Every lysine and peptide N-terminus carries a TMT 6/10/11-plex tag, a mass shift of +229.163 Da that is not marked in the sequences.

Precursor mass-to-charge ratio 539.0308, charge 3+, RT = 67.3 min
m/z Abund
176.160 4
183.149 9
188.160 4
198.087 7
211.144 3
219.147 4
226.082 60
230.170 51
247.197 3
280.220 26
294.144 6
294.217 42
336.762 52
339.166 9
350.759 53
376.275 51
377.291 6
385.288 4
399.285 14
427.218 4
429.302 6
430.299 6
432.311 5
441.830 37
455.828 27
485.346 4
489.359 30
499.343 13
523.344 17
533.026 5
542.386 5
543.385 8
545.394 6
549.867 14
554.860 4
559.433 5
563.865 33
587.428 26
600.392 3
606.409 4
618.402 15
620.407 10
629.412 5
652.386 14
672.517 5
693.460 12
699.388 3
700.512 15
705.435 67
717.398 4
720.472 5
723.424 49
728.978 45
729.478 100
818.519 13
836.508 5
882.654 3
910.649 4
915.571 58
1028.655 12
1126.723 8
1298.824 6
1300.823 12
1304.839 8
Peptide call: KLPISEIK
Confidence in the match: 99%
Monoisotopic mass: 1614.0689 Da
Intensity explained: 51%
Cleavages seen: 7 of 7
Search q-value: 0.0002
Protein match: RE62284p (Ced-12, Q8MS15)
Order not shown by the fragments: none
Peak labels:
183.15,int LP-CO
211.14,int LP
230.17,whole tag
294.22,b1^2
350.76,b2^2
376.28,y1
399.29,b3^2
427.22,int PISE
455.83,b4^2
489.36,y2
499.34,b5^2
533.03,p-H2O^3
554.86,b6-H2O^2
559.43,a1
563.87,b6^2
587.43,b1
600.39,y3-H2O
618.40,y3
620.41,b7^2
672.52,a2
700.51,b2
705.44,y4
818.52,y5
882.65,a4
910.65,b4
915.57,y6
1028.66,y7
1126.72,b6

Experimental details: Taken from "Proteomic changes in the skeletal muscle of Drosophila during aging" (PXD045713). Sampled organism(s): Drosophila melanogaster. Experimental condition: run type: fraction series; strain: w1118; material: thorax (skeletal muscle), male; mixed conditions: age 1 week and 8 weeks; fraction: 10. Enzymatic digestion was performed using trypsin. MS instrument: Orbitrap Fusion | fragmentation: HCD.